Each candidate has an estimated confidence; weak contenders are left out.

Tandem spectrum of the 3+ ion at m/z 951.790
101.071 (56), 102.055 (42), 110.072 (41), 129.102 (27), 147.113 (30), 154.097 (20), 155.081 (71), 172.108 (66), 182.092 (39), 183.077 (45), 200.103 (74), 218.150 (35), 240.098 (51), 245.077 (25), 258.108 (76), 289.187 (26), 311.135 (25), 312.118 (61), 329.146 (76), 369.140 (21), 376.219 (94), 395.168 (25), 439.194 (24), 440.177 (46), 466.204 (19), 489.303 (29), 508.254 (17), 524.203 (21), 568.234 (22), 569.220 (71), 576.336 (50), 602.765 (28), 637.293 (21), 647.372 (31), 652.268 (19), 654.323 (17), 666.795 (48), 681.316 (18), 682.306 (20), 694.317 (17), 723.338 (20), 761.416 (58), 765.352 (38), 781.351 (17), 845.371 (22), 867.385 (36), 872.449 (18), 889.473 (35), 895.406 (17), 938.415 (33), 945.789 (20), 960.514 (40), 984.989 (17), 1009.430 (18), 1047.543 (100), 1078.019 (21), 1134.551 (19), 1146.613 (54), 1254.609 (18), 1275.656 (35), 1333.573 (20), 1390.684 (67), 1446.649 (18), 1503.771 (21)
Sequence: QAEQELADAHEQLN(+0.98)EVSAQNASISAAK - secure, 98%
PTMs: deamidation on N14
Calculated mass: 2852.3424 Da
Intensity explained: 87%
Bond coverage: 20 of 26
Precursor neutral mass: 2852.348 Da
Residues the ladder does not order: Q1-A2, Q4-E5, A7-D8, A9-Q12
Assignments: 101.071 is a1; 102.055 is immonium E; 110.072 is immonium H; 129.102 is y1-H2O; 147.113 is y1; 172.108 is a2; 182.092 is b2-H2O; 183.077 is b2-NH3; 200.103 is b2; 218.150 is y2; 240.098 is EQ-H2O internal; 245.077 is N(+0.98)E internal; 258.108 is EQ internal; 289.187 is y3; 311.135 is b3-H2O; 312.118 is b3-NH3; 329.146 is b3; 376.219 is y4; 395.168 is HEQ internal; 439.194 is b4-H2O; 440.177 is b4-NH3; 466.204 is AHEQ internal; 489.303 is y5; 508.254 is HEQL internal; 568.234 is b5-H2O; 569.220 is b5-NH3; 576.336 is y6; 602.765 is b11-H2O++; 647.372 is y7; 666.795 is b12-H2O++; 681.316 is b6-H2O; 682.306 is b6-NH3; 723.338 is b13-H2O++; 761.416 is y8; 845.371 is b15-H2O++; 867.385 is b8-H2O; 872.449 is y9-NH3; 889.473 is y9; 895.406 is b16-NH3++; 938.415 is b9-H2O; 945.789 is precursor-H2O+++; 960.514 is y10; 984.989 is y19++; 1047.543 is y11; 1078.019 is y21++; 1134.551 is y22++; 1146.613 is y12; 1275.656 is y13; 1333.573 is b12-NH3; 1390.684 is y14; 1446.649 is b13-NH3; 1503.771 is y15

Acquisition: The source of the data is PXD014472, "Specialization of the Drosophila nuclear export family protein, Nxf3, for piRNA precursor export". Biological source: Drosophila melanogaster. The study asks how piRNA precursors from dual-strand clusters in Drosophila ovaries are exported from the nucleus, and identifies Bootlegger and Nxf3 as required factors. Nxf3 was immunoprecipitated from wild-type ovaries and its co-purifying proteins were identified by mass spectrometry. Sample conditions: strain: w1118; material: ovary; genotype: wild type (control); time: 3-5 days old; treatment: Nxf3 immunoprecipitation; extract: anti-Nxf3 immunoprecipitate, on-bead trypsin digest. Digestion: trypsin. Instrument: Q Exactive HF, HCD.